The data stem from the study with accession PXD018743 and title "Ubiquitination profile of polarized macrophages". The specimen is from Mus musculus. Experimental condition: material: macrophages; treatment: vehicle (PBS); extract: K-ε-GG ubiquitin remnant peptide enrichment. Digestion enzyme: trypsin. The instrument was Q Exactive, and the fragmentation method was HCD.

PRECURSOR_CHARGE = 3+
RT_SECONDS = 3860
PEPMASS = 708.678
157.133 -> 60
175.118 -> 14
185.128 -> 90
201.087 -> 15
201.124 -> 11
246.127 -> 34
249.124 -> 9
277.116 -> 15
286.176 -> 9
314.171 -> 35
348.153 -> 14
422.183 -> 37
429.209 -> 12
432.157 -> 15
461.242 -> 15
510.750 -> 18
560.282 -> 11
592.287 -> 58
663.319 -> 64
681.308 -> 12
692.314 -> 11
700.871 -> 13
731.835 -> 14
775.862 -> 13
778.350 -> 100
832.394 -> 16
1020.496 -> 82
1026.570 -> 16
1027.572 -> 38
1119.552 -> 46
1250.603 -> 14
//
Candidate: LAEFLGDQMVK(gg)DAGLSC(cam)R
Est. probability: 0.99
PTMs: a diglycine remnant of ubiquitin on K11 and carbamidomethylation on C17
Elemental formula: C89H146N26O30S2
Protein: DNA polymerase epsilon catalytic subunit A (Pole, Q9WVF7)
Residues: 1060-1077
Identified fragments: 175.118 -> y1+, 422.183 -> y3+, 592.287 -> y5+, 663.319 -> y6+, 778.350 -> y7+, 1020.496 -> y8+, 510.750 -> y8++, 1119.552 -> y9+, 560.282 -> y9++, 1250.603 -> y10+, 775.862 -> y13++, 832.394 -> y14++, 185.128 -> b2+, 314.171 -> b3+, 461.242 -> b4+, 681.308 -> y11-NH3++, 157.133 -> a2+, 286.176 -> a3+, 201.087 -> internal AE, 201.124 -> internal LS, 249.124 -> internal EF-CO, 277.116 -> internal EF, 348.153 -> internal AEF, 429.209 -> internal K(gg)DA, 432.157 -> internal GDQM